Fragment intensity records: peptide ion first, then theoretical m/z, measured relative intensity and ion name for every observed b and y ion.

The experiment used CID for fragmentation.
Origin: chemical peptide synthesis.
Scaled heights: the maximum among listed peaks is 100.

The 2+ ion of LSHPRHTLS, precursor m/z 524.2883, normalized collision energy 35
201.123 2 b2
219.134 2 y2
229.124 1 y4^2+
296.172 1 b5^2+
307.174 5 y5^2+
320.182 21 y3
338.182 20 b3
355.701 3 y6^2+
364.701 1 b6^2+
415.225 20 b7^2+
424.230 82 y7^2+
435.235 9 b4
457.241 38 y4
467.746 30 y8^2+
471.767 100 b8^2+
591.336 7 b5
613.342 3 y5
710.394 88 y6
728.395 8 b6
829.443 4 b7
847.453 3 y7
934.485 1 y8
942.527 2 b8

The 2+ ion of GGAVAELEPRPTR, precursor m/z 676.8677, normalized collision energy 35
276.167 1 y2
285.156 3 b4
356.193 4 b5
373.219 13 y3
378.212 1 y6^2+
434.754 21 y7^2+
485.235 6 b6
490.762 1 b10^2+
499.275 5 y8^2+
529.320 1 y4
534.793 6 y9^2+
539.288 3 b11^2+
584.328 10 y10^2+
598.320 7 b7
619.846 5 y11^2+
626.373 100 y5
648.357 1 y12^2+
727.362 15 b8
755.416 3 y6
824.415 1 b9
868.500 6 y7
980.516 20 b10
997.543 3 y8
1068.580 4 y9
1167.648 1 y10
1178.616 7 b12
1238.685 1 y11

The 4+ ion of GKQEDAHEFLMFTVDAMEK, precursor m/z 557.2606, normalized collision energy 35
186.124 2 b2
222.116 1 b4^2+
256.121 1 b7^3+
276.155 2 y2
297.134 3 y5^2+
299.135 2 b8^3+
314.182 2 b3
315.148 1 b6^2+
346.668 11 y6^2+
348.158 3 b9^3+
383.678 6 b7^2+
397.192 17 y7^2+
407.196 5 y3
429.533 6 b11^3+
443.225 9 b4
448.199 2 b8^2+
470.726 16 y8^2+
478.233 16 y4
478.555 16 b12^3+
512.238 59 b13^3+
533.251 7 y13^3+
545.261 100 b14^3+
558.252 1 b5
578.275 27 b10^2+
583.603 11 b15^3+
593.260 65 y5
595.273 7 y15^3+
607.282 27 b16^3+
643.795 60 b11^2+
650.962 5 b17^3+
666.322 7 y11^2+
680.973 23 y17^3+
692.328 27 y6
693.977 12 b18^3+
717.330 43 b12^2+
723.671 3 y18^3+
730.844 14 y12^2+
767.853 32 b13^2+
793.376 20 y7
799.373 3 y13^2+
817.388 4 b14^2+
874.901 2 b15^2+
892.405 1 y15^2+
895.390 1 b8
910.420 2 b16^2+
940.444 6 y8
956.926 1 y16^2+
975.940 2 b17^2+
1020.956 1 y17^2+
1042.459 1 b9
1155.543 1 b10

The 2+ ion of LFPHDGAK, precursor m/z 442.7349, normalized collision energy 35
147.113 1 y1
218.150 1 y2
261.160 28 b2
264.132 1 y5^2+
275.171 2 y3
312.659 59 y6^2+
334.164 1 b6^2+
358.213 1 b3
386.193 4 y7^2+
390.198 1 y4
495.271 1 b4
527.257 1 y5
610.298 2 b5
624.310 100 y6
667.320 1 b6
738.357 1 b7
771.378 1 y7

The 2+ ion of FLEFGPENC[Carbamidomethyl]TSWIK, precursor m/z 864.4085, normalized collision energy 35
260.197 7 y2
261.160 8 b2
390.202 23 b3
446.276 12 y3
519.240 26 y8^2+
533.308 16 y4
537.271 16 b4
567.766 14 y9^2+
594.292 19 b5
596.277 12 y10^2+
634.356 13 y5
669.811 56 y11^2+
691.345 2 b6
734.332 42 y12^2+
790.874 8 y13^2+
794.387 14 y6
820.388 17 b7
908.429 18 y7
934.430 4 b8
1037.472 4 y8
1094.461 5 b9
1134.525 92 y9
1191.546 100 y10
1195.509 8 b10
1282.541 7 b11
1338.615 48 y11
1467.657 10 y12
1468.620 27 b12
1580.741 1 y13
1581.704 24 b13

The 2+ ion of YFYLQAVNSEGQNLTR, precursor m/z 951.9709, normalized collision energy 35
276.167 3 y2
311.139 7 b2
389.251 7 y3
452.728 1 y8^2+
474.202 19 b3
503.294 22 y4
559.283 7 y10^2+
587.286 11 b4
631.352 8 y5
688.374 48 y6
715.345 26 b5
715.373 26 y13^2+
786.382 32 b6
796.905 20 y14^2+
817.416 48 y7
870.439 4 y15^2+
885.451 55 b7
904.448 46 y8
999.493 15 b8
1018.491 100 y9
1086.526 14 b9
1117.560 50 y10
1188.597 61 y11
1215.568 17 b10
1272.589 5 b11
1316.655 36 y12
1400.648 15 b12
1429.739 12 y13
1514.691 6 b13
1592.803 5 y14
1627.775 13 b14
1728.823 6 b15
1739.871 1 y15

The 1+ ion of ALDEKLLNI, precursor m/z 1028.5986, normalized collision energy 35
300.155 1 b3
359.229 1 y3
429.198 8 b4
472.313 1 y4
557.293 13 b5
600.408 6 y5
670.377 55 b6
729.451 17 y6
783.461 100 b7
844.477 6 y7
897.504 43 b8
957.562 1 y8

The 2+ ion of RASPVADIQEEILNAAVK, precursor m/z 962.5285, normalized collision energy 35
315.178 2 b3
317.218 3 y3
388.255 6 y4
412.230 1 b4
469.756 1 b9^2+
502.298 9 y5
511.299 7 b5
534.278 4 b10^2+
582.336 10 b6
598.799 21 b11^2+
614.351 1 y11^2+
615.382 11 y6
655.341 17 b12^2+
671.864 1 y12^2+
697.363 64 b7
707.383 1 y13^2+
711.883 13 b13^2+
728.466 9 y7
768.904 7 b14^2+
804.423 100 b15^2+
805.443 7 y15^2+
810.447 15 b8
839.942 11 b16^2+
857.509 8 y8
884.478 1 y17^2+
889.476 4 b17^2+
938.505 19 b9
986.552 4 y9
1067.548 17 b10
1114.610 4 y10
1196.591 36 b11
1227.694 42 y11
1309.675 31 b12
1342.721 5 y12
1413.758 2 y13
1422.759 26 b13
1512.827 1 y14
1536.802 12 b14
1607.839 12 b15
1609.880 3 y15
1678.876 16 b16
1696.912 2 y16
1767.949 1 y17
1777.944 12 b17

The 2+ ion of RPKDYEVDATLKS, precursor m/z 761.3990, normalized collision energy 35
234.145 8 y2
254.161 9 b2
347.229 6 y3
367.208 7 y7^2+
382.256 6 b3
395.198 9 b6^2+
444.732 3 b7^2+
448.277 13 y4
497.283 38 b4
502.246 12 b8^2+
513.261 2 y9^2+
519.314 32 y5
537.764 11 b9^2+
570.775 9 y10^2+
588.288 20 b10^2+
634.341 6 y6
644.830 47 b11^2+
660.346 5 b5
683.348 2 y12^2+
708.878 44 b12^2+
733.409 32 y7
789.389 23 b6
862.452 1 y8
888.457 20 b7
1003.484 88 b8
1025.515 28 y9
1074.521 25 b9
1140.542 8 y10
1175.569 28 b10
1268.637 6 y11
1288.653 100 b11
1365.690 6 y12